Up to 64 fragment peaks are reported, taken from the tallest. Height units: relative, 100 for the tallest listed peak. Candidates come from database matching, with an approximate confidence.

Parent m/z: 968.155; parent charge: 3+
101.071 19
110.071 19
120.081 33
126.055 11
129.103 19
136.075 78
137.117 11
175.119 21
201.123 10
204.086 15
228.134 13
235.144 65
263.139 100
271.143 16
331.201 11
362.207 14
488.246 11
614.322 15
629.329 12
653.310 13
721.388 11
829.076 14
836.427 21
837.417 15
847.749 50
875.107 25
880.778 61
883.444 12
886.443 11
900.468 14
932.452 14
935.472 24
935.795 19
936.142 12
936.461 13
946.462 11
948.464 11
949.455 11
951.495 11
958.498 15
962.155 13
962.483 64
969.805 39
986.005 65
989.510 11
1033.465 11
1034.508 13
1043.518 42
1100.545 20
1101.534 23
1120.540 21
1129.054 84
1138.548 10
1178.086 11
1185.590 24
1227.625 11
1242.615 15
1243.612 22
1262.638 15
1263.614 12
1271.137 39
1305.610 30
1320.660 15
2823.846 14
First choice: VYVGNLGNN[Deamidated]GNKTELERAFGYYGPLR
Match confidence: 0.85
Monoisotopic mass: 2901.4410 Da; Backbone bonds with an ion: 12 of 25
Labelled peaks: y1 (175.119), y9 (1043.518), y12 2+ (721.388), y14 2+ (836.427), y15 2+ (900.468), y17 2+ (986.005), y19 2+ (1100.545), y20 2+ (1129.054), y21 2+ (1185.590), y22 2+ (1242.615), y23 2+ (1271.137), y23 3+ (847.749), y24 2+ (1320.660), y24 3+ (880.778), b2 (263.139), b3 (362.207), b9 (932.452), y18-H2O 2+ (1034.508), y20-NH3 2+ (1120.540), b6-NH3 (629.329), a2 (235.144), precursor-H2O 3+ (962.155), precursor-NH3 3+ (962.483), NL internal (228.134), imm F (120.081), imm Y (136.075)

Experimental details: The sample comes from Homo sapiens. Experimental condition: material: prostate tissue (FFPE radical prostatectomy); extract: whole cell protein extract, SAX fractionated; method: Super-SILAC spike-in reference, Q Exactive. The enzyme used for digestion was trypsin. For these spectra the fragmentation method was HCD.